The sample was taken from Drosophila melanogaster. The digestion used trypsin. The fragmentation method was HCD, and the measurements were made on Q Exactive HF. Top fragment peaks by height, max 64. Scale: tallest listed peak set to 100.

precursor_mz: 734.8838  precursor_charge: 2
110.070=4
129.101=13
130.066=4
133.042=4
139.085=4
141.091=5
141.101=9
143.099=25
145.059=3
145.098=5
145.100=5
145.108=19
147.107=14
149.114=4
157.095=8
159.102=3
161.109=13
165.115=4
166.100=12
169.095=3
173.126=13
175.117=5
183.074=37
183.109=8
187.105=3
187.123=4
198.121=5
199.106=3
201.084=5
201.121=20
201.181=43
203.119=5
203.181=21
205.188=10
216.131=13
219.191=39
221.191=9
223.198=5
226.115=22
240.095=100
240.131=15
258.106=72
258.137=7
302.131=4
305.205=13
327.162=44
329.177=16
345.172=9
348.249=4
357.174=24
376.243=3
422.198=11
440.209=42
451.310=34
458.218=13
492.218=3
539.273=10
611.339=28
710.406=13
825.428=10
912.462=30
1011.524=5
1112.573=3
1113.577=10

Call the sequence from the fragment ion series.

The precursor, m/z 734.8838 with charge state 2+, has neutral mass 1467.753 Da.

y ladder (C-terminus first), start = water + proton (19.018):
y1 451.310: +432.292 = K(+304.21)
y2 611.339: +160.029 = C(+57.02)
y3 710.406: +99.067 = V
y4 825.428: +115.022 = D
y5 912.462: +87.034 = S
y6 1011.524: +99.062 = V
y7 1112.573: +101.049 = T
From the end of the y ladder to the whole peptide (MH+): 356.19 = a stretch of undetermined residues

Starting from a proton (1.007), the b series reads from the N-terminus:
b2 201.084: +200.077 = a gap, perhaps A + E
b3 258.106: +57.022 = G
b4 357.174: +99.068 = V
b5 458.218: +101.044 = T

What the steps support is [gap 200.077]GVTVSDVC(+57.02)K(+304.21); they leave the rest open.

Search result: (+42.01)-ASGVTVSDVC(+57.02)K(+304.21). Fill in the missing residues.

The gap of 200.077 is (+42.01)-AS, calculated 200.080.
Whole peptide: calculated 1467.755 Da, measured 1467.753.

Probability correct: 99%
Peak identities:
- 451.31: y1
- 611.34: y2
- 710.41: y3
- 825.43: y4
- 912.46: y5
- 1011.52: y6
- 1112.57: y7
- 201.08: b2
- 258.11: b3
- 357.17: b4
- 458.22: b5
- 183.07: b2-H2O
- 240.10: b3-H2O
- 440.21: b5-H2O
- 539.27: b6-H2O
- 329.18: a4
- 129.10: int GV-CO
- 145.06: int SG
- 157.10: int GV
- 169.10: int VS-H2O
- 173.13: int VT-CO
- 183.11: int VT-H2O
- 187.11: int VS
- 201.12: int VT
- 302.13: int VSD
- 345.17: int SGVT
- 133.04: imm. C(cam)